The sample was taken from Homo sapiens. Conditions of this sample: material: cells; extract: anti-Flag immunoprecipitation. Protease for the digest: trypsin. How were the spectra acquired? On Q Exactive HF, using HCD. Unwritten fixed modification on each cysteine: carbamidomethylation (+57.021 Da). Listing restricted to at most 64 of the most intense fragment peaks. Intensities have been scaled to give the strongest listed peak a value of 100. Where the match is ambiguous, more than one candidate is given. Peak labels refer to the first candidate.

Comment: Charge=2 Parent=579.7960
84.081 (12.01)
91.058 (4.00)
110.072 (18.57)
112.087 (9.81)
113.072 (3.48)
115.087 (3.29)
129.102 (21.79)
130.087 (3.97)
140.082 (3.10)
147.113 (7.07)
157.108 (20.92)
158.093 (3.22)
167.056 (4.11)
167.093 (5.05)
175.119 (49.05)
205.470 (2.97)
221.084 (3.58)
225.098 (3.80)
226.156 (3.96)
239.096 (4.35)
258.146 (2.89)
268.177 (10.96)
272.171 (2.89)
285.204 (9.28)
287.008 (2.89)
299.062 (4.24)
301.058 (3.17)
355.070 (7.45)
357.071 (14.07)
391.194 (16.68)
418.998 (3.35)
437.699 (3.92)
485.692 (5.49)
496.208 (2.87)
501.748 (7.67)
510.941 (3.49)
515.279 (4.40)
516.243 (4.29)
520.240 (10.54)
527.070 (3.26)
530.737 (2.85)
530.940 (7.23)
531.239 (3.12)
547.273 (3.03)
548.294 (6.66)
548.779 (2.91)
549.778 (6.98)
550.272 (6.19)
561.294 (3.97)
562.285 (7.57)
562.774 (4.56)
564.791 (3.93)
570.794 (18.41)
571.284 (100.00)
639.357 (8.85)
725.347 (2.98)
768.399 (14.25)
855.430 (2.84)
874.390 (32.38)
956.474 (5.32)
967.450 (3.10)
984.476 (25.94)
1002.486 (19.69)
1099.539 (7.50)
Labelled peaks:
571.284,precursor-NH3^2
175.119,y1
874.390,y7
984.476,b8
157.108,y1-H2O
1002.486,y8
570.794,precursor-H2O^2
391.194,y3
768.399,b6
84.081,immonium K-NH3
268.177,b2-NH3
520.240,y4
112.087,immonium R-NH3
285.204,b2
639.357,b5
501.748,y8^2
956.474,a8
226.156,int KP
437.699,y7^2
158.093,y1-NH3
967.450,b8-NH3
855.430,b7
Best hit: RKPQEESER (99%)
From protein: DNA (cytosine-5)-methyltransferase 1 (DNMT1, P26358); Residues: 178-186; Observed mass: 1157.577 Da; Order not fixed by the main ion series: P3-E5